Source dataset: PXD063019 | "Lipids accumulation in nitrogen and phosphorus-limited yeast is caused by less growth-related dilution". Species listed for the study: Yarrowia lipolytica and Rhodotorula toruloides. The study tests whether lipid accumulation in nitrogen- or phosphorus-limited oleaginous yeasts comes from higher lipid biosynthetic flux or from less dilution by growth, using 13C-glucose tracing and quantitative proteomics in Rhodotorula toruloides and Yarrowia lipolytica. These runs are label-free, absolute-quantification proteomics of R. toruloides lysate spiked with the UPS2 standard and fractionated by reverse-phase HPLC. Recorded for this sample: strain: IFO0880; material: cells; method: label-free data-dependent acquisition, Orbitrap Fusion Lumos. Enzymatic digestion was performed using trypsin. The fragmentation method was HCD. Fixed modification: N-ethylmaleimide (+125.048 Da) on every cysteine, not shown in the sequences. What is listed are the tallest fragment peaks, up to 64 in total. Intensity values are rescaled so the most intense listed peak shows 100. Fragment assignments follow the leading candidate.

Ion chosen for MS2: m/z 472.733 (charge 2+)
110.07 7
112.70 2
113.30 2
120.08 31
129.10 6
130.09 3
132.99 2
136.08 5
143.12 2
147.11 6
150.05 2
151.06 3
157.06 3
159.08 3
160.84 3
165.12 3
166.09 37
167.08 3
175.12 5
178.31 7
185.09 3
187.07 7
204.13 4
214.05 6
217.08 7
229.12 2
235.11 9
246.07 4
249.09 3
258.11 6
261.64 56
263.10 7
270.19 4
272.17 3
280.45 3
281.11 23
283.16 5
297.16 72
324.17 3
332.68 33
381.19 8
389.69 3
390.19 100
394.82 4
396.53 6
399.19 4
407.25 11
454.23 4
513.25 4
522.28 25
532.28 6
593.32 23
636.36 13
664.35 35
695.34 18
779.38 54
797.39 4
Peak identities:
immonium H 110.07
immonium F 120.08
internal DA-CO 159.08
y1 166.09
internal DA 187.07
internal DAA 258.11
b4^2 261.64
y2-H2O 263.10
b2 270.19
y2 281.11
b5^2 297.16
b6-NH3^2 324.17
b6^2 332.68
b7-H2O^2 381.19
b7^2 390.19
b3 407.25
b4 522.28
b5 593.32
a6 636.36
b6 664.35
b7 779.38
Candidate peptides:
1. RIHDAADF (confidence 99%)
PTMs: none
Intensity explained: 78%
Peptide ends: one end was not made by the enzyme
Order not shown by the fragments: R1-I2